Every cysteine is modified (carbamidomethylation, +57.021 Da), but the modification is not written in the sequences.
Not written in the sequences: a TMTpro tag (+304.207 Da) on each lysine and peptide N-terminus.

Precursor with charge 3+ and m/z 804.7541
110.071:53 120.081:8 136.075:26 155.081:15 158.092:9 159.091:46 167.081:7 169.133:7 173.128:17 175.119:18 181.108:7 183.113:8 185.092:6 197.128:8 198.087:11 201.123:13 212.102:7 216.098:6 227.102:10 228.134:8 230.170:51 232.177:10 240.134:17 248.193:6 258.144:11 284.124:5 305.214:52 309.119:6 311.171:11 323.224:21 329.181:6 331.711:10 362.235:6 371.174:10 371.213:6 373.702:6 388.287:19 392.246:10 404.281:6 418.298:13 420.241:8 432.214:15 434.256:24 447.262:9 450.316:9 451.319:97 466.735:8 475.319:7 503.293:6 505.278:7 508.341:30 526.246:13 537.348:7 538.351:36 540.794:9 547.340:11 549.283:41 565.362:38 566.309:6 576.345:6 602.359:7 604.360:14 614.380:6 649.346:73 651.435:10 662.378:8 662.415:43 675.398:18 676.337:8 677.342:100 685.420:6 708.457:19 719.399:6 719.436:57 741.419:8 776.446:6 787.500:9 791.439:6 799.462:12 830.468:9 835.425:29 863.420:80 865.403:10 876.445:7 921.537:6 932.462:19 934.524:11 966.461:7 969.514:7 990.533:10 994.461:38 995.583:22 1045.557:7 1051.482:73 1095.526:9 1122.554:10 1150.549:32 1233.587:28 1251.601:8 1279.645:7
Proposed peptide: EDQWMGVTVQSQGPGGK [very high, 99%]
Modified residues: only the fixed ones | Chemical formula: C92[13C]14H168N24[15N]4O33S | Cleavages seen: 14 of 16 | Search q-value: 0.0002 | From protein: Integrin alpha-6 (Itga6, Q61739) | Organism: Mus musculus | Precursor neutral mass: 2411.240 Da | Order not shown by the fragments: V9-Q10, S11-Q12
Fragment matches:
155.081 → GP internal
159.091 → imm(W)
173.128 → VT-CO internal
183.113 → VT-H2O internal
198.087 → QS-H2O internal
201.123 → VT internal
212.102 → GPG internal
216.098 → QS internal
228.134 → VQ internal
240.134 → GVT-H2O internal
258.144 → GVT internal
305.214 → cleaved tag
311.171 → TVQ-H2O internal
329.181 → TVQ internal
331.711 → y4^2
434.256 → b1
451.319 → y1
508.341 → y2
549.283 → b2
565.362 → y3
649.346 → a3
662.415 → y4
677.342 → b3
719.436 → y5
830.468 → y6-NH3
835.425 → a4
863.420 → b4
934.524 → y7
966.461 → a5
994.461 → b5
1045.557 → y8-NH3
1051.482 → b6
1122.554 → a7
1150.549 → b7
1233.587 → b8-H2O
1251.601 → b8

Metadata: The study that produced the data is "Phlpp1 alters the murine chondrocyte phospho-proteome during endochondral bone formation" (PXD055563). The specimen is from Mus musculus. Recorded for this sample: material: chondrocytes; extract: total protein (unenriched); fraction: 02. The proteins underwent trypsin digestion. Data acquired on Orbitrap Fusion Lumos.